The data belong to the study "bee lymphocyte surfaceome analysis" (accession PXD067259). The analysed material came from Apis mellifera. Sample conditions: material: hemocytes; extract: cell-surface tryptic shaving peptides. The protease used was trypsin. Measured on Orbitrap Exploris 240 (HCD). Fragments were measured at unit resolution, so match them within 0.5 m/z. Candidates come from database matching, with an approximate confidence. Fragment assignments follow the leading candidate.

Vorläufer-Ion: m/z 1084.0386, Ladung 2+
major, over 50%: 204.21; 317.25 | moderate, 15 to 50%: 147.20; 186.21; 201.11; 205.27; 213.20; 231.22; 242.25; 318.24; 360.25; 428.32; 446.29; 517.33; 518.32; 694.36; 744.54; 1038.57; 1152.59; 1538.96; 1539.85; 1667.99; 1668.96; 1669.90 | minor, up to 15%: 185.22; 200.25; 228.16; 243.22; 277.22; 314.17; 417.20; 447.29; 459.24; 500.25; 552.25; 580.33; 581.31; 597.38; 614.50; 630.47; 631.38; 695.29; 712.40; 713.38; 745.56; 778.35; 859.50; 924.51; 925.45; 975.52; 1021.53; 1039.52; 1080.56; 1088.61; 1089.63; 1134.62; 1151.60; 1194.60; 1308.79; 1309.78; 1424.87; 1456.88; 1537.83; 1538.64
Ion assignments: 147.20 is y1 | 186.21 is y2-H2O | 204.21 is y2 | 231.22 is a2 | 242.25 is b2-NH3 | 317.25 is y3 | 428.32 is y4-H2O | 446.29 is y4 | 500.25 is b4 or y5-NH3 | 517.33 is y5 | 580.33 is b5-NH3 | 597.38 is b5 | 630.47 is y6 | 694.36 is b6-H2O | 712.40 is b6 | 744.54 is y7 | 745.56 is y7 M+1 | 859.50 is b7 | 1088.61 is y10 | 1089.63 is y10 M+1 | 1308.79 is y12 | 1309.78 is y12 M+1 | 1537.83 is b13 | 1538.64 is b13 M+1 | 1667.99 is y15
Proposed sequence: (-17.03)-QFLKPDFGYNTENIAELGK
How sure: 99%
Alternatives: -
Mods: cyclisation to pyroglutamate on the N-terminus
Formula: C100H147N23O31
Calculated mass: 2166.0633 Da
Mass error: -0.3 ppm
Share of listed intensity explained: 51%
Cleavages seen: 12 of 18
Taxon: Apis mellifera
Observed mass: 2166.063 Da